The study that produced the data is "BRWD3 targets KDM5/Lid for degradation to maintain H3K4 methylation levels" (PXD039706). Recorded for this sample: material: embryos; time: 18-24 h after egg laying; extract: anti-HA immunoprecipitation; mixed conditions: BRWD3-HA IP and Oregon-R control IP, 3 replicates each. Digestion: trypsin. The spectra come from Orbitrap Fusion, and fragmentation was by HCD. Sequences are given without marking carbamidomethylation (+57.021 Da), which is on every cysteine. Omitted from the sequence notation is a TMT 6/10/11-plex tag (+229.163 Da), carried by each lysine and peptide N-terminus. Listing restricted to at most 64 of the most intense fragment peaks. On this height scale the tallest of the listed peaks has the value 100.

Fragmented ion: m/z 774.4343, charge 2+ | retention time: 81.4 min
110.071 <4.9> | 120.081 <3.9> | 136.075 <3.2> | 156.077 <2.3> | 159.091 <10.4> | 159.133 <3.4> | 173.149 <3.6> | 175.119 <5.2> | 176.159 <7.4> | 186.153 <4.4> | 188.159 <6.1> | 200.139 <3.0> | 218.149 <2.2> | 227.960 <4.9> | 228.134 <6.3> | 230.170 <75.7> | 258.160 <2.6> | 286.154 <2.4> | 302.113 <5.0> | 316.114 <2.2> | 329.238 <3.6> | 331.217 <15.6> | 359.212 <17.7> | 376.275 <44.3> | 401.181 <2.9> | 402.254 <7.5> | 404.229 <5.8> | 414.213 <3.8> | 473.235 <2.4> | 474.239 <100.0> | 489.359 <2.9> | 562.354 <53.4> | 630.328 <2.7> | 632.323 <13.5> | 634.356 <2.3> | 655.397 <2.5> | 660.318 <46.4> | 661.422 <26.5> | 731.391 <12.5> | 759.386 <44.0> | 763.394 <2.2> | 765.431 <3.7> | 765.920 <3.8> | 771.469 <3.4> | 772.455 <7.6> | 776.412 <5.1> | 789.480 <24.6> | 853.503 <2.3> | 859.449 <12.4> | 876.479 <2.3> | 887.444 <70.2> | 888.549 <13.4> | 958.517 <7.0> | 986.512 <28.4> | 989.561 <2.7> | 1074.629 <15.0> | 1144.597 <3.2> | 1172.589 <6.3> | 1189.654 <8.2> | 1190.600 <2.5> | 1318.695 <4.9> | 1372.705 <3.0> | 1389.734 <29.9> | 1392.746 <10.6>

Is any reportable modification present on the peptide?
No, nothing to report.

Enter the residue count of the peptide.
Length: 8 residues.

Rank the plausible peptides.
EDWVQVWK
Probability correct: 99%
Runners-up: n/a

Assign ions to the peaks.
159.091 (immonium W); 200.139 (int VQ-CO); 228.134 (int VQ); 230.170 (intact tag); 258.160 (int WV-CO); 286.154 (int WV); 302.113 (int DW); 331.217 (a1); 359.212 (b1); 376.275 (y1); 401.181 (int DWV); 414.213 (int WVQ); 474.239 (b2); 562.354 (y2); 632.323 (a3); 660.318 (b3); 661.422 (y3); 731.391 (a4); 759.386 (b4); 765.431 (prec-H2O++); 765.920 (prec-NH3++); 771.469 (y4-H2O); 772.455 (y4-NH3); 789.480 (y4); 859.449 (a5); 887.444 (b5); 888.549 (y5); 958.517 (a6); 986.512 (b6); 1074.629 (y6); 1144.597 (a7); 1172.589 (b7); 1189.654 (y7)

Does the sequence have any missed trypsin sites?
None present.

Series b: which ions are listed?
b1, b2, b3, b4, b5, b6 and b7.

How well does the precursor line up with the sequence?
The calculated m/z comes out at 774.4348, for an error of -0.6 ppm.

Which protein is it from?
FI17860p1 (CG12164-RA, H0RNI2), residues 55 to 62; number of other genes with the same peptide: 2.